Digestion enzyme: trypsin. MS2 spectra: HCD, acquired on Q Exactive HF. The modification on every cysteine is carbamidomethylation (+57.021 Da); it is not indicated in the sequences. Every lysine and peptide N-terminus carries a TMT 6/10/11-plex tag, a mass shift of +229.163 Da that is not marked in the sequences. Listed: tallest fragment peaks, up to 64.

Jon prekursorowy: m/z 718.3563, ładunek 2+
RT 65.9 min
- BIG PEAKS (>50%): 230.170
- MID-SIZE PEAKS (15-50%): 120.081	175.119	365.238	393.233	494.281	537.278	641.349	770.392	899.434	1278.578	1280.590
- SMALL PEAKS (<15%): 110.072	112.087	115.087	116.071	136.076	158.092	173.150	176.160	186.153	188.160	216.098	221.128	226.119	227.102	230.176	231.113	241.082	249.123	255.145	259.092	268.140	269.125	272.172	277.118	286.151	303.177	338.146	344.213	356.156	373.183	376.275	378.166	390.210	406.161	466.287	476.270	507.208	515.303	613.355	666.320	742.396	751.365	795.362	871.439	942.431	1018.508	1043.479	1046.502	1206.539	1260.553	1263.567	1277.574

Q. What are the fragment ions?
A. 175.119: y1 +R; 303.177: y2 +Q; 390.210: y3 +S; 537.278: y4 +F; 666.320: y5 +E; 795.362: y6 +E; 942.431: y7 +F; 1043.479: y8 +T; 393.233: b1 +Y; 494.281: b2 +T; 641.349: b3 +F; 770.392: b4 +E; 899.434: b5 +E; 1046.502: b6 +F; 158.092: y1-NH3; 286.151: y2-NH3; 373.183: y3-NH3; 476.270: b2-H2O; 365.238: a1; 466.287: a2; 613.355: a3; 742.396: a4; 871.439: a5; 1018.508: a6; 216.098: internal SQ; 221.128: internal TF-CO; 231.113: internal TF-H2O; 241.082: internal EE-H2O; 249.123: internal TF; 259.092: internal EE; 277.118: internal FE; 378.166: internal TFE; 406.161: internal FEE; 507.208: internal TFEE; 112.087: Imm-R-NH3; 120.081: Imm-F; 136.076: Imm-Y; 230.170: whole tag

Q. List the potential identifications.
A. YTFEEFSQR
How sure: near certain

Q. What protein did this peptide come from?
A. Unconventional myosin-VIIb (MYO7B, Q6PIF6), residues 695 to 703.

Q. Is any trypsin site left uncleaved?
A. It has none.

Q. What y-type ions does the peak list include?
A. y1, y2, y3, y4, y5, y6, y7 and y8.

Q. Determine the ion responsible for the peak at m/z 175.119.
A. That peak, m/z 175.119, is y1: the last residue (R), charge 1+.